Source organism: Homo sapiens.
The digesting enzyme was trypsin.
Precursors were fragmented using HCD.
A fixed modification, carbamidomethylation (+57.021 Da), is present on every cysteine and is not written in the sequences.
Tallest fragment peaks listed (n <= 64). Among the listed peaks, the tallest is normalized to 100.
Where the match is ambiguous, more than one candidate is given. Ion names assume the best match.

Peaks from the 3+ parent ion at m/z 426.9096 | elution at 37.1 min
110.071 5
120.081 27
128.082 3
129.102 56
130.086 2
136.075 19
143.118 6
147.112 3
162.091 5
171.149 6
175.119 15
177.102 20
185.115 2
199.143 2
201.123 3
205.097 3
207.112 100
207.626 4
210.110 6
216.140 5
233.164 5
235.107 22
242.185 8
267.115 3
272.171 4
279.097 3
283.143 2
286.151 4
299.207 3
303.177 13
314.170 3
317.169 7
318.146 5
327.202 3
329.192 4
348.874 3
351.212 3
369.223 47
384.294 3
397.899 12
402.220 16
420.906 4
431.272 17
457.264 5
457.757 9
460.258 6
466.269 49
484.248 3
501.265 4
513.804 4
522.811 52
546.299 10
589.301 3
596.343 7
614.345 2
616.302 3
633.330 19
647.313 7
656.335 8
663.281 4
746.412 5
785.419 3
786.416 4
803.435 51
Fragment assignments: 175.12 -> y1 | 303.18 -> y2 | 431.27 -> y3 | 216.14 -> y3++ | 546.30 -> y4 | 633.33 -> y5 | 317.17 -> y5++ | 746.41 -> y6 | 803.44 -> y7 | 402.22 -> y7++ | 466.27 -> y8++ | 522.81 -> y9++ | 348.87 -> y9+++ | 596.34 -> y10++ | 397.90 -> y10+++ | 235.11 -> b2 | 286.15 -> y2-NH3 | 207.63 -> y3-NH3++ | 616.30 -> y5-NH3 | 785.42 -> y7-H2O | 786.42 -> y7-NH3 | 457.26 -> y8-H2O++ | 457.76 -> y8-NH3++ | 513.80 -> y9-H2O++ | 207.11 -> a2 | 420.91 -> precursor-H2O+++ | 201.12 -> internal-LS | 242.19 -> internal-LK | 299.21 -> internal-LKG | 120.08 -> imm. F
Possible sequences:
1. SFLKGLSDKQR	99%
Mods: none
Elemental formula: C56H95N17O17
Error: -1.7 ppm
Share of listed intensity explained: 65%